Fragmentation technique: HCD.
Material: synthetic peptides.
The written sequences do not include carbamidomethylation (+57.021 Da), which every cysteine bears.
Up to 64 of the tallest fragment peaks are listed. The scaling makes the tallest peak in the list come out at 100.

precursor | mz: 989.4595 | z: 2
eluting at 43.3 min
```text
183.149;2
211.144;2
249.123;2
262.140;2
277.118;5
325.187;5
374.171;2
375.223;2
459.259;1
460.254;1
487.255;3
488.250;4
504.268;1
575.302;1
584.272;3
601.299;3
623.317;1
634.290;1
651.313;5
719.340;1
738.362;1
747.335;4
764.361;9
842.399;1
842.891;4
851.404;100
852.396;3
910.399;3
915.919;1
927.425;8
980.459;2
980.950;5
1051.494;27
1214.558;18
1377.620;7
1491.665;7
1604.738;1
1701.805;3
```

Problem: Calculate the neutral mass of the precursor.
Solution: It is 1976.904 Da, since (m/z − 1.00728) × 2 gives that value.

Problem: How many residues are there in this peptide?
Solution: Its length is 16 residues.

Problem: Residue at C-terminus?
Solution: K, that is, lysine.

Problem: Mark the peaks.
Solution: 262.14 (y2) | 375.22 (y3) | 504.27 (y4) | 575.30 (y5) | 738.36 (y6) | 1051.49 (y9) | 1214.56 (y10) | 1377.62 (y11) | 1491.67 (y12) | 1604.74 (y13) | 1701.81 (y14) | 851.40 (y14++) | 915.92 (y15++) | 277.12 (b2) | 374.17 (b3) | 487.26 (b4) | 601.30 (b5) | 764.36 (b6) | 927.43 (b7) | 842.40 (y14-H2O++) | 842.89 (y14-NH3++) | 584.27 (b5-NH3) | 747.34 (b6-NH3) | 910.40 (b7-NH3) | 249.12 (a2) | 459.26 (a4) | 980.46 (parent-H2O++) | 980.95 (parent-NH3++) | 183.15 (int PL-CO) | 211.14 (int PL) | 325.19 (int PLN) | 488.25 (int PLNY) | 651.31 (int PLNYY)

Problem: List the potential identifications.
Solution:
1. FEPLNYYPSEYAEIDK - high, 99%